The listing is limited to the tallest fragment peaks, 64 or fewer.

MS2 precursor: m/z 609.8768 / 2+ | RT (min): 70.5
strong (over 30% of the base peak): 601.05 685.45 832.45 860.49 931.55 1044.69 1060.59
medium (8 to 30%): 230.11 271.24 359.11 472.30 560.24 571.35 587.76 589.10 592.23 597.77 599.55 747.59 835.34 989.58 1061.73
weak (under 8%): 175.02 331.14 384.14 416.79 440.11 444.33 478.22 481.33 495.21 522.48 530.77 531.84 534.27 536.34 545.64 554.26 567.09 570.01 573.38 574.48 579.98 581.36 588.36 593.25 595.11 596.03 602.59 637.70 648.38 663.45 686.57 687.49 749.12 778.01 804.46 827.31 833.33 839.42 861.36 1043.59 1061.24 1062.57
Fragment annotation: y1 175.02, y4 534.27, y5 648.38, y6 747.59, y7 860.49, b1 359.11, b2 472.30, b3 571.35, b4 685.45, b5 832.45, b6 931.55, b7 1044.69, y2-17 271.24, a1 331.14, a2 444.33, a5 804.46, precursor-18^2+ 601.05, b4 13C 686.57, b5 13C 833.33, y7 13C 861.36
Putative peptide: (tmt)-EIVNFVLR, almost certain, 99%
Modified residues: a TMT 6/10/11-plex tag on the N-terminus
Calculated mass: 1217.7335 Da
Error: +4.5 ppm
Cleavages seen: 7 of 7
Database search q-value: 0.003
Protein match: Serine/threonine kinase YeaG (yeaG, P0ACY5)
Taxon: Escherichia coli
Order taken from the database: none

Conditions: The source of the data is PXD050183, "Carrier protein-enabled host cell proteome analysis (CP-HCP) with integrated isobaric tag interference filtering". The biological source of the sample is Escherichia coli. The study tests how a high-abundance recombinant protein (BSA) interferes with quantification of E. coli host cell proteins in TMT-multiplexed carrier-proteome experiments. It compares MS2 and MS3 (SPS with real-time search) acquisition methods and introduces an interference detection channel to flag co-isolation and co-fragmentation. Conditions of this sample: strain: DH5-alpha; material: cell lysate digest; medium: LB broth. Digestion of the proteins employed trypsin. How were the spectra acquired? On Orbitrap Fusion, using CID. Expect fragment mass errors of up to 0.5 m/z.